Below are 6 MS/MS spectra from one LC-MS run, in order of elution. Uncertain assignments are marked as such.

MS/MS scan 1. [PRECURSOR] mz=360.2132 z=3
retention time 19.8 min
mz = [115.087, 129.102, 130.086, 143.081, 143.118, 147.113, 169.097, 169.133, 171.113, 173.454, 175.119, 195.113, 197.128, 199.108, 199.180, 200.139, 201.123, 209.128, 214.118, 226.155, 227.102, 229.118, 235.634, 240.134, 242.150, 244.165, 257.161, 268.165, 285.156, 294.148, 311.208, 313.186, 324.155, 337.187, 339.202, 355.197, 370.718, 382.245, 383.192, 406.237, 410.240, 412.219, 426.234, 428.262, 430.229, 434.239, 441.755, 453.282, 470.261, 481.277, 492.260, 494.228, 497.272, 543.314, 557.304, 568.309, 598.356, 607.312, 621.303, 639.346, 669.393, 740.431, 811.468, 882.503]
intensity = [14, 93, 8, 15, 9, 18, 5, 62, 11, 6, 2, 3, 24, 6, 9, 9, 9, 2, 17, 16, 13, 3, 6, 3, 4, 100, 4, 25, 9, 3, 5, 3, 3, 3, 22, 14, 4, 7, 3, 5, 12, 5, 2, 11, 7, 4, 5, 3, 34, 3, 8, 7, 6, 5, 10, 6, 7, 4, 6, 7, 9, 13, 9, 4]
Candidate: TVANIKSAFK
How sure: 30%
Runners-up: none of these (prob. 70%)
Annotated peaks:
  244.17 a_3
  129.10 y_1-H2O
  147.11 y_1
  201.12 b_2
  130.09 y_1-NH3
  434.24 y_4-H2O
  481.28 b_5-H2O

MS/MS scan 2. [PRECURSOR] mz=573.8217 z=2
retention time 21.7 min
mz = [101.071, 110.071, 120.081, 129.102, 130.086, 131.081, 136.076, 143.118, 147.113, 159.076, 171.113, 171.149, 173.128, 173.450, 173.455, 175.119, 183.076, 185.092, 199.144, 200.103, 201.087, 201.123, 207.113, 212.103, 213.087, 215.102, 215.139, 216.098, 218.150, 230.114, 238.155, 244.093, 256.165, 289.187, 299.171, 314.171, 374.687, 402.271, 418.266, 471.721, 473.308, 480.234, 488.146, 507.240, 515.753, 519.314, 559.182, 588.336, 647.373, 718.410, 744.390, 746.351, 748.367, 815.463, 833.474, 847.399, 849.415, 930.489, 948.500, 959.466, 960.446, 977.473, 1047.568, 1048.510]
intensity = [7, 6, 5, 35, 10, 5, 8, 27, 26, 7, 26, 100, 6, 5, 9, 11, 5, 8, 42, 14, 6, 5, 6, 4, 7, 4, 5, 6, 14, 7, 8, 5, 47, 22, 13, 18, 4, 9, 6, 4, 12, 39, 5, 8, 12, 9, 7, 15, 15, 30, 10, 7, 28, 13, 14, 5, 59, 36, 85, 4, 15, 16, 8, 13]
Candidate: VVDNTKTIEK
How sure: 65%
Runners-up: none of these (prob. 35%)
Annotated peaks:
  171.15 a_2
  948.50 y_8
  199.14 b_2
  930.49 y_8-H2O
  129.10 y_1-H2O
  147.11 y_1
  314.17 b_3
  833.47 y_7
  815.46 y_7-H2O
  130.09 y_1-NH3
  1047.57 y_9
Likely also present: VAQTC(cam)DALAAK [z=2] - b_2 171.11, y_2 218.15, y_3 289.19, b_3 299.17, y_4 402.27, y_5 473.31, y_6 588.34, y_7 748.37, y_8 849.42, y_9 977.47, y_10 1048.51

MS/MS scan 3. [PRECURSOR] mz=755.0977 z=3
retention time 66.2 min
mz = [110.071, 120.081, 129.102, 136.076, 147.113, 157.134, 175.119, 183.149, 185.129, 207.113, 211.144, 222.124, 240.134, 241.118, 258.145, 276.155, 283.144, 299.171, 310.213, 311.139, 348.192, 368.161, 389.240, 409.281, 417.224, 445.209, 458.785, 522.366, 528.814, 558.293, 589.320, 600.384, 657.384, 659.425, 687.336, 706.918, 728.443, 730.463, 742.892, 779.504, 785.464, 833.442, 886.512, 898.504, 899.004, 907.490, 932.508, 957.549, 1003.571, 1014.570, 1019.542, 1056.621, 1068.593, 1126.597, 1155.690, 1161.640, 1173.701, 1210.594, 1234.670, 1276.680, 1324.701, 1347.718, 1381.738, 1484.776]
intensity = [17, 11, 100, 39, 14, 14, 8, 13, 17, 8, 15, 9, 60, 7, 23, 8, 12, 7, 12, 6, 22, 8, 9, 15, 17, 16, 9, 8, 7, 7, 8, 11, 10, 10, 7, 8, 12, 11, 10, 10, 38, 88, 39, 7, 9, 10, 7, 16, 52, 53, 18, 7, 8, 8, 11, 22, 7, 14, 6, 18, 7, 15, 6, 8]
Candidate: no peptide assigned

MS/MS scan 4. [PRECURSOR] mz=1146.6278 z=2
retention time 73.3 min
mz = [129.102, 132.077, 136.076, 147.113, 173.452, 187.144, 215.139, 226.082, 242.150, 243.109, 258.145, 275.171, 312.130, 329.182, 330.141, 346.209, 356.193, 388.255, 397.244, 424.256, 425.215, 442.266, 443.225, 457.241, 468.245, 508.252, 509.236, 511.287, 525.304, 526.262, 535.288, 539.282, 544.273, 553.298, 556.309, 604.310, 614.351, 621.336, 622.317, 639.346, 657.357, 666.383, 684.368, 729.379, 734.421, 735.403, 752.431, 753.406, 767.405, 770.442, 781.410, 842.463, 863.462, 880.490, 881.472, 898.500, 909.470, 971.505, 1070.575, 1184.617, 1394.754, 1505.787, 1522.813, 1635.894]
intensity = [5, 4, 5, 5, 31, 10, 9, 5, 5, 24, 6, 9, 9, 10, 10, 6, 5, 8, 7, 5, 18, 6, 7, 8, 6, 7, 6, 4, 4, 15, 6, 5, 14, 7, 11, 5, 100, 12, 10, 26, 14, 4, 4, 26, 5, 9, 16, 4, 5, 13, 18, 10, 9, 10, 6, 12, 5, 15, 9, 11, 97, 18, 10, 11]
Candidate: unknown

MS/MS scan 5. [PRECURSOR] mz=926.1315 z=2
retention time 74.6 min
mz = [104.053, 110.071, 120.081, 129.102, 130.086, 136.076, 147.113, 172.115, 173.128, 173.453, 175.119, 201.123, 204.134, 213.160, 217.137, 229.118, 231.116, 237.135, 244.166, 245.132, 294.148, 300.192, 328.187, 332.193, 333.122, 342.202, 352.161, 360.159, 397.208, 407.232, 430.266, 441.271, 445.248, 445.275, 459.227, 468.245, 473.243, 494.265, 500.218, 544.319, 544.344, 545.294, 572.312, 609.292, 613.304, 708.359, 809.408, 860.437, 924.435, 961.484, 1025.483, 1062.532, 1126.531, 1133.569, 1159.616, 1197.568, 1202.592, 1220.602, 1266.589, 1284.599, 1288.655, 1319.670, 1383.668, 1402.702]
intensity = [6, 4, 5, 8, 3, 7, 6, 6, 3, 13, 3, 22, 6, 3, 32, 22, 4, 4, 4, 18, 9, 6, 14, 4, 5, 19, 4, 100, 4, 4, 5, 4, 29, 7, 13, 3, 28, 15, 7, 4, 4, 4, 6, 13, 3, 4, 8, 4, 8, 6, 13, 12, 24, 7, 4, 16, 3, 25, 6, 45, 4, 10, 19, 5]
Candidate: no reliable match

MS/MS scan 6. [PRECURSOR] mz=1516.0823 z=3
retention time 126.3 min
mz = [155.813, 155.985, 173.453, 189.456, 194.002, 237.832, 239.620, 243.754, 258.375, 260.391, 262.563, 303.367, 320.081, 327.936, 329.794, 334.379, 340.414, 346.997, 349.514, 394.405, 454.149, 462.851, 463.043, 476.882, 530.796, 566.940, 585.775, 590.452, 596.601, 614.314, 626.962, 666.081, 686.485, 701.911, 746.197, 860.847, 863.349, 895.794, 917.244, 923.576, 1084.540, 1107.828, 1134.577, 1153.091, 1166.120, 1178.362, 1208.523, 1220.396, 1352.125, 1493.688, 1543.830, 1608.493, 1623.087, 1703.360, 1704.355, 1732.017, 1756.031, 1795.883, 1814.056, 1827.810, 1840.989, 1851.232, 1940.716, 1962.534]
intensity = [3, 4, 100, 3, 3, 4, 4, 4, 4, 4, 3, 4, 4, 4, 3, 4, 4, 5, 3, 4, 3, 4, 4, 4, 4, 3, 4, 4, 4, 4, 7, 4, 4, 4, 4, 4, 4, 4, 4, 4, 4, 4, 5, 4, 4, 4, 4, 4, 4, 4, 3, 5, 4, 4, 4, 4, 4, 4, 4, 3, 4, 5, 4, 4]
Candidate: no reliable match

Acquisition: Species listed for the study: Sulfurospirillum multivorans and Sulfurospirillum cavolei NBRC 109482. The sample: material: cells; extract: crude extract, short SDS gel cleanup. Proteins were subjected to digestion with trypsin. MS2 spectra: HCD, acquired on Orbitrap Fusion.